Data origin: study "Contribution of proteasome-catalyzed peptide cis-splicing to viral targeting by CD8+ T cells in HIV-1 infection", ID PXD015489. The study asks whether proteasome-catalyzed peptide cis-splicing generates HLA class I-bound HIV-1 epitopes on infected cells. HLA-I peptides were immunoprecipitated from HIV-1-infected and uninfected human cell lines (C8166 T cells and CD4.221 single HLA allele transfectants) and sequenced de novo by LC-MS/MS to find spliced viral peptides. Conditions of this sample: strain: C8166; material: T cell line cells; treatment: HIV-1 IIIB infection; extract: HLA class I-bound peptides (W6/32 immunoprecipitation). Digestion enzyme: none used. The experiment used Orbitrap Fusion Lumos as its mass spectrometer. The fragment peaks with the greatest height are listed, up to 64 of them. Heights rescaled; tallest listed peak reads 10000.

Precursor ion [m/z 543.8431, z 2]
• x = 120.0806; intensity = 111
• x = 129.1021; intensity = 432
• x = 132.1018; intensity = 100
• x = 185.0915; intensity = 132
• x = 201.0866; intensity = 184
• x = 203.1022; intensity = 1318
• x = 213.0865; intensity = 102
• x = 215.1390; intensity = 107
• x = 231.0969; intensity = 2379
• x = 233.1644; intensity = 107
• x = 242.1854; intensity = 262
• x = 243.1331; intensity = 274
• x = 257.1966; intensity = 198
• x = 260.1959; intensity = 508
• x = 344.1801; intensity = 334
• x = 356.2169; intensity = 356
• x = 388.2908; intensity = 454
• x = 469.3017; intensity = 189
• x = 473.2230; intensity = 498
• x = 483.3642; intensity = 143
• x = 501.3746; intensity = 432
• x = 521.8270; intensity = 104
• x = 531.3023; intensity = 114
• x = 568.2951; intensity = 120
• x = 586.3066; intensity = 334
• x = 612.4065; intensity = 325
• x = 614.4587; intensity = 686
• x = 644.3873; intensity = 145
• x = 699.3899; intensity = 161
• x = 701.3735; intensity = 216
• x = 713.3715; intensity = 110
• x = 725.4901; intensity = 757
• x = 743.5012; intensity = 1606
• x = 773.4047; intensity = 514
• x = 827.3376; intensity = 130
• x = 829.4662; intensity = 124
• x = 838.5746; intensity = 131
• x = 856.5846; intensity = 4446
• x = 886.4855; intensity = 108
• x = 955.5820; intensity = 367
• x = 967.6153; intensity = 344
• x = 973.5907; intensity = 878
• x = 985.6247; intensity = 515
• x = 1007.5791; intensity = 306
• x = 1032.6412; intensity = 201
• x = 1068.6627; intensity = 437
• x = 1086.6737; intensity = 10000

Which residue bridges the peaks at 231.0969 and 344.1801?
Subtraction gives 113.0832, which matches the residue mass of leucine or isoleucine (L/I) (113.0841).

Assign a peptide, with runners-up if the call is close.
TEIEILKKL 0.99

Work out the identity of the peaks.
y1 = 132.10; y2 = 260.20; y3 = 388.29; y4 = 501.37; y5 = 614.46; y6 = 743.50; y7 = 856.58; y8 = 985.62; b2 = 231.10; b3 = 344.18; b4 = 473.22; b5 = 586.31; b6 = 699.39; b8 = 955.58; y2-H2O = 242.19; y4-H2O = 483.36; y6-H2O = 725.49; y7-H2O = 838.57; y8-H2O = 967.62; b2-H2O = 213.09; b5-H2O = 568.30; a2 = 203.10; precursor = 1086.67; internal-EI-CO = 215.14; internal-EI = 243.13; internal-KK = 257.20; internal-IEI = 356.22; internal-IEIL = 469.30

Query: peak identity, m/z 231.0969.
m/z 231.0969 is assigned as b2, that is, the first 2 residues (TE), charge 1+.

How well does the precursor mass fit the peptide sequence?
Since the calculated m/z is 543.8421, the error works out to +1.9 ppm.

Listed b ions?
b2, b3, b4, b5, b6 and b8.